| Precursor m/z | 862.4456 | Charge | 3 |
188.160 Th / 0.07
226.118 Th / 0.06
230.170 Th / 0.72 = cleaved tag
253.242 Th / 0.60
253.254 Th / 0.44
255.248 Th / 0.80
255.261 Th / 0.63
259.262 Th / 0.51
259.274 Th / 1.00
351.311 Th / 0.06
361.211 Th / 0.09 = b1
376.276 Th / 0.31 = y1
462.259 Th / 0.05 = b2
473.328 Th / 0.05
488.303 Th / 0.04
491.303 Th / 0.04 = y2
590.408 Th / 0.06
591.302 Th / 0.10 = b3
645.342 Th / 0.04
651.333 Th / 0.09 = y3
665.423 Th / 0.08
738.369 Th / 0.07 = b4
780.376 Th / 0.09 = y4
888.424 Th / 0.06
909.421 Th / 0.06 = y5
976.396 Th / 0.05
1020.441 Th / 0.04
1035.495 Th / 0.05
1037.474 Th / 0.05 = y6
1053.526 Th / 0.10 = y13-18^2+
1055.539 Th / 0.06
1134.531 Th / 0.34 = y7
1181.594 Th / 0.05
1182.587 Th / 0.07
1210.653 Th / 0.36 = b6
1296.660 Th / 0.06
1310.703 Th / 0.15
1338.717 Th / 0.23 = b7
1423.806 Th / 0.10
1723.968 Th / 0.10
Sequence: (tmt)-MTEFK(tmt)DQLPQEEC(cam)DK(tmt) - almost certain
Mods: a TMT 6/10/11-plex tag on the N-terminus, a TMT 6/10/11-plex tag on K5, carbamidomethylation on C13 and a TMT 6/10/11-plex tag on K15; Formula: C103[13C]12H184N23[15N]3O36S2; Bond coverage: 13 of 14; Protein: Molecular chaperone DnaK (MGAL_10B029984, A0A8B6FW92); Location: 594-608
Likely also present: (tmt)-TNAENEFVTIK(tmt), charge 2, m/z 862.49; its peaks: y3 590.408, b4 645.342, b6 888.424, b7 1035.495

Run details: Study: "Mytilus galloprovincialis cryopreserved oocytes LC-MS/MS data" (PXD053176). The specimen is from Mytilus galloprovincialis. Recorded for this sample: material: oocytes; multiplexed conditions: seawater control, DMSO 1.5 M, ethylene glycol 1.5 M, each cryoprotectant with flash freezing or monitored slow freezing; fraction: 4. Digestion enzyme: trypsin. MS instrument: LTQ Orbitrap Elite.